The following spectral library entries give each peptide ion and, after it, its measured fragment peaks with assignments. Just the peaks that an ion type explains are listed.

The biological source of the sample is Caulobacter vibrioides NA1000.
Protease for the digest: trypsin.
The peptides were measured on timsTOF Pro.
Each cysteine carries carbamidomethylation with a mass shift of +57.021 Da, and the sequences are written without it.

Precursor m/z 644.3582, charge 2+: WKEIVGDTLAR
298.1542 / 302 "b2-17" | 315.1759 / 83 "b2" | 399.2239 / 125 "int EIVG" | 426.2157 / 56 "b3-18" | 427.2009 / 67 "b3-17" | 444.2264 / 167 "b3" | 460.2874 / 186 "y4" | 540.2754 / 55 "b4-17" | 557.3065 / 195 "b4" | 575.3087 / 161 "y5" |
632.3420 / 154 "y6" | 635.8402 / 65 "p-17(2+)" | 638.3574 / 79 "b5-18" | 656.3806 / 83 "b5" | 731.4047 / 490 "y7" | 844.4825 / 170 "y8" | 956.5098 / 51 "y9-17" | 973.5289 / 999 "y9" | 1101.6263 / 274 "y10"
Chance of being right: 99%

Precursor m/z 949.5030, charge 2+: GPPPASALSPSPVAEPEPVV
227.1012 / 31 "int EP" | 314.2063 / 999 "y3" | 363.2011 / 30 "int PPPA" | 420.2263 / 32 "b5" | 423.2245 / 221 "int PEPV" | 443.2504 / 64 "y4" | 521.2690 / 33 "int PPPASA" | 522.2955 / 220 "y5-18" | 540.3024 / 908 "y5" | 623.3043 / 56 "int PVAEPE" |
669.3455 / 172 "y6" | 673.3669 / 72 "b8-18" | 691.3755 / 286 "b8" | 740.3848 / 52 "y7" | 760.3945 / 111 "b9-18" | 778.4100 / 281 "b9" | 839.4431 / 33 "y8" | 936.4994 / 80 "y9" | 944.4811 / 35 "b11-18" | 962.5009 / 48 "b11" |
1120.5990 / 138 "y11" | 1158.6184 / 73 "b13" | 1207.6262 / 174 "y12" | 1229.6498 / 144 "b14" | 1358.6904 / 488 "b15" | 1566.7986 / 39 "b17-18" | 1584.7915 / 135 "b17"
Chance of being right: 99%